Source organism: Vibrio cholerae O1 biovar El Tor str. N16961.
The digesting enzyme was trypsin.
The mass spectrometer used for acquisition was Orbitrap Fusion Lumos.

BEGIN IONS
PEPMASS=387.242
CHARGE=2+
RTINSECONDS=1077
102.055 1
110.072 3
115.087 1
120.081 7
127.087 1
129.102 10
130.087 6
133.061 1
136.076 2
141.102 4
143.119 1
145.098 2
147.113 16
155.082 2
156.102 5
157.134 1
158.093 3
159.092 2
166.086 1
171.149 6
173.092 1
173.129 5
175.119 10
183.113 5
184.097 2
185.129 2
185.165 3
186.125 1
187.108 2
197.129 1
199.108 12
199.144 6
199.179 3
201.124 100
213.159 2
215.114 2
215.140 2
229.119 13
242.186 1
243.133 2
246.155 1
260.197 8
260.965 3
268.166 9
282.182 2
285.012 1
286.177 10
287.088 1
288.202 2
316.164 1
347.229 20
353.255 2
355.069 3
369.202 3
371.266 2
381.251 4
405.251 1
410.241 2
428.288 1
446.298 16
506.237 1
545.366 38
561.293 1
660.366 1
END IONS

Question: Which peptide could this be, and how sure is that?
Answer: DIVVSIK (98%)

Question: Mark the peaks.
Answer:
y_1-18: 129.102
y_1-17: 130.087
y_1: 147.113
internal VV-28: 171.149
internal IV-28: 185.165
internal VS: 187.108
internal VV: 199.144
a_2: 201.124
internal IV: 213.159
y_4-17(2+): 215.140
b_2: 229.119
y_2-18: 242.186
y_2: 260.197
internal VVS-18: 268.166
internal VVS: 286.177
y_3: 347.229
y_4-18: 428.288
y_4: 446.298
y_5: 545.366

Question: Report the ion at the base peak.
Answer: At m/z 201.124 the ion is a_2, which denotes the first 2 residues (DI), charge 1+, minus CO.

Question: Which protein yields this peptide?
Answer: Methyl-accepting chemotaxis protein (VC_0098, Q9KVP3), residues 525 to 531.